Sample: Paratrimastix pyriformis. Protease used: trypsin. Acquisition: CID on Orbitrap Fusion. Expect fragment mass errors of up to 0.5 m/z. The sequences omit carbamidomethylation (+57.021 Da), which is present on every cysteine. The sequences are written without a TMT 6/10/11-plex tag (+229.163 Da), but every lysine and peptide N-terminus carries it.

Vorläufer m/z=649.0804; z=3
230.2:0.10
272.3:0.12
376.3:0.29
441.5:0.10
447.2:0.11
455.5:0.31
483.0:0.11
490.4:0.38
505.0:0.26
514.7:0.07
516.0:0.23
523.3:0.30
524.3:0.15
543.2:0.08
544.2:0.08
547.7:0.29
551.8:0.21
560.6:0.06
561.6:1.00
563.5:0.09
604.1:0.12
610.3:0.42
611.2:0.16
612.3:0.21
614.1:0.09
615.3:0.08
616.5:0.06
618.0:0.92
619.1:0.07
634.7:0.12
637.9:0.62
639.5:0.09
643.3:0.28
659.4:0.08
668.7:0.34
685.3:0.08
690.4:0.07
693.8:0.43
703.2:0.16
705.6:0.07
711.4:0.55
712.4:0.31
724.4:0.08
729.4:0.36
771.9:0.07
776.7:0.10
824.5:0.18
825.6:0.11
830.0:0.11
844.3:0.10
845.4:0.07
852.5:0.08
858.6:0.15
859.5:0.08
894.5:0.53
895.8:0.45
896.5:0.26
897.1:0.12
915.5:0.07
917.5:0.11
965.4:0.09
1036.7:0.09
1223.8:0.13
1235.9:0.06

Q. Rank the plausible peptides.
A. AIRPLEVLLTSFK (99%)

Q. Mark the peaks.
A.
mz,ion
376.3,y1
523.3,y2
610.3,y3
711.4,y4
824.5,y5
1036.7,y7
455.5,b6 2+
505.0,b7 2+
561.6,b8 2+
618.0,b9 2+
668.7,b10 2+
659.4,b10-H2O 2+
643.3,precursor-H2O 3+
611.2,y3 isotope
712.4,y4 isotope
825.6,y5 isotope

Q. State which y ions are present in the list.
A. y1, y2, y3, y4, y5 and y7.

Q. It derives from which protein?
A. Centromere/microtubule-binding protein cbf5 (PAPYR_3224, A0ABQ8UN45), residues 263 to 275.